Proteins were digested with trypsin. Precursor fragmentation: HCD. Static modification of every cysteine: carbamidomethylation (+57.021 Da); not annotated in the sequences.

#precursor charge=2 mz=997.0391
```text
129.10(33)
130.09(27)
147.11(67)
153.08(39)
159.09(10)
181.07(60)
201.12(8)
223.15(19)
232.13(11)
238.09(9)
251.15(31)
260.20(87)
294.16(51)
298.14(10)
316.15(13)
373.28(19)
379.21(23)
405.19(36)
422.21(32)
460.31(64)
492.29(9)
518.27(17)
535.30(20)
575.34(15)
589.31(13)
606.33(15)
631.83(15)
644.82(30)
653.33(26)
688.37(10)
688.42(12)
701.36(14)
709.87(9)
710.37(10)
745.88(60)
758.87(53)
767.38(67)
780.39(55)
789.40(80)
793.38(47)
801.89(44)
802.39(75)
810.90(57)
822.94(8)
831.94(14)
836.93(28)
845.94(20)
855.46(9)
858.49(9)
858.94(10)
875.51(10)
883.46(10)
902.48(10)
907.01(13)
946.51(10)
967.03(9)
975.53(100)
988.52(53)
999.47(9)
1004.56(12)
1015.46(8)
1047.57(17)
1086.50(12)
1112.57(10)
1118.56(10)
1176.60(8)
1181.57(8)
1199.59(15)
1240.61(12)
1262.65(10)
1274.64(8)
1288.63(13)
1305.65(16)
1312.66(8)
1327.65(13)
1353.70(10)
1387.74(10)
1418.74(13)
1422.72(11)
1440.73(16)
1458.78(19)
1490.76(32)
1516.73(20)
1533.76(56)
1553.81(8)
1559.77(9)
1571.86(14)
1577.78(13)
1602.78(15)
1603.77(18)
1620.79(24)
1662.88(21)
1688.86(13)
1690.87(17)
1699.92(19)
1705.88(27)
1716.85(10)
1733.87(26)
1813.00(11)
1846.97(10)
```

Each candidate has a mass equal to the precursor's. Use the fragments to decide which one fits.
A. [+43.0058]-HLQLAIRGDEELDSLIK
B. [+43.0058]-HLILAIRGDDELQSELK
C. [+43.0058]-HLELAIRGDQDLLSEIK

The answer is A.

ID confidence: almost certain, 99%
Fragment annotation: y1-H2O 129.10, y1-NH3 130.09, y1 147.11, a1 153.08, b1 181.07, internal SL 201.12, y2 260.20, b2 294.16, internal LDS-H2O 298.14, internal LDS 316.15, y3 373.28, b3-NH3 405.19, b3 422.21, y4 460.31, b4-NH3 518.27, b4 535.30, y5 575.34, b5-NH3 589.31, b5 606.33, b11-NH3++ 644.82, b11++ 653.33, y6 688.42, b12-NH3++ 701.36, b12++ 709.87, b12++ isotope 710.37, b13-NH3++ 758.87, b13++ 767.38, b14-H2O++ 801.89, b14-NH3++ 802.39, b14++ 810.90, b7-NH3 858.49, b15-NH3++ 858.94, b7 875.51, y16++ 907.01, y8 946.51, precursor-NH3++ 988.52, b9 1047.57, y10 1118.56, b10 1176.60, b11-NH3 1288.63, b11 1305.65, y12 1387.74, b12 1418.74, y13 1458.78, b13-NH3 1516.73, b13 1533.76, y14 1571.86, b14-H2O 1602.78, b14-NH3 1603.77, b14 1620.79, y15 1699.92, a15 1705.88, b15-NH3 1716.85, b15 1733.87, y16 1813.00, b16 1846.97